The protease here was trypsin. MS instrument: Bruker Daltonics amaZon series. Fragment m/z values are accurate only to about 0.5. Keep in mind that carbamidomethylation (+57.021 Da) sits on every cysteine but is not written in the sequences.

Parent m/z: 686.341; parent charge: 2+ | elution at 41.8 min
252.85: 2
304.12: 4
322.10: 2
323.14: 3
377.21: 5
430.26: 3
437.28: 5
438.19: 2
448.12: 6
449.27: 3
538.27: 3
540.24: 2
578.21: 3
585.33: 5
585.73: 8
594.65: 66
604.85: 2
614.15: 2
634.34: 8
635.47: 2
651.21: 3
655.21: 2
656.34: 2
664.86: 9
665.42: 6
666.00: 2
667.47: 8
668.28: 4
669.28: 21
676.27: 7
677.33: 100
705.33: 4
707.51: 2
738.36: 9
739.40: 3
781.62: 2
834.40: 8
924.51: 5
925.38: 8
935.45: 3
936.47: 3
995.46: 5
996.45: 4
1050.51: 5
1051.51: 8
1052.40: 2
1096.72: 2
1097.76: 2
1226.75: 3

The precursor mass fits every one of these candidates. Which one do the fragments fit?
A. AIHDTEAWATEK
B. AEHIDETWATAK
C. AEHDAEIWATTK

A - AIHDTEAWATEK. Compare the matched b and y ions: 17 for A, 3 for B and 1 for C.

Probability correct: 99%
Explained peaks: {"y3": 377.21, "y4": 448.12, "y5": 634.34, "y6": 705.33, "y7": 834.40, "y8": 935.45, "y9": 1050.51, "y10++": 594.65, "b3": 322.10, "b4": 437.28, "b5": 538.27, "b6": 667.47, "b7": 738.36, "b8": 924.51, "b9": 995.46, "y4-H2O": 430.26, "b3-H2O": 304.12, "prec-H2O++": 677.33, "y5 13C": 635.47, "b6 13C": 668.28, "b7 13C": 739.40}